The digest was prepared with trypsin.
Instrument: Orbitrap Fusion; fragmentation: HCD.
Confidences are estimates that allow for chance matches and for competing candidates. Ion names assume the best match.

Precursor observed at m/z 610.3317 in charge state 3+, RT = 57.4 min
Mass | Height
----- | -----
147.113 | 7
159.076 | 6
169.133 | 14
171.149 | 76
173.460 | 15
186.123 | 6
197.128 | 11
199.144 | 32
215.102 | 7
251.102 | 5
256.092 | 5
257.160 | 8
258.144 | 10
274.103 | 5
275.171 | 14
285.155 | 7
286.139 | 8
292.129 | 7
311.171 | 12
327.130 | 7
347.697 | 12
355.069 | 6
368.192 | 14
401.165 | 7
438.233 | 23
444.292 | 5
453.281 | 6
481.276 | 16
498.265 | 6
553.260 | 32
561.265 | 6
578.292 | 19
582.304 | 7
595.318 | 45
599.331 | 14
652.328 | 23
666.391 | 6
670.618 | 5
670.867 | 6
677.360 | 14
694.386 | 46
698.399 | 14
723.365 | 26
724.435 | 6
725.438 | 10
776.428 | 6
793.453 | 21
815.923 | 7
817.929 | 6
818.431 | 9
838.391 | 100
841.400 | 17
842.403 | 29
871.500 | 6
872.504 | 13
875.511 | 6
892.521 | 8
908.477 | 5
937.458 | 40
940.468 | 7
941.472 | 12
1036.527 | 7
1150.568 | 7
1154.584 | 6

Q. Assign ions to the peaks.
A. 147.113 y1; 275.171 y2; 438.233 y3; 553.260 y4; 652.328 y5; 723.365 y6; 838.391 y7; 937.458 y8; 1036.527 y9; 1150.568 y10; 815.923 y15²⁺; 199.144 b2; 793.453 b8; 892.521 b9; 257.160 y2-H2O; 258.144 y2-NH3; 776.428 b8-NH3; 171.149 a2; 169.133 internal-VP-CO; 197.128 internal-VP; 215.102 internal-VD; 285.155 internal-NGL; 286.139 internal-VDA; 292.129 internal-YQ; 311.171 internal-PVN; 368.192 internal-PVNG; 401.165 internal-DAVD; 481.276 internal-PVNGL; 595.318 internal-PVNGLN

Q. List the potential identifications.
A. VVPVNGLNVVDAVDYQK
P(correct): 99%

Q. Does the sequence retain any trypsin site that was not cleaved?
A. Count: 0.

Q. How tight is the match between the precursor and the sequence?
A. m/z (calc) = 610.3316; error = +0.1 ppm.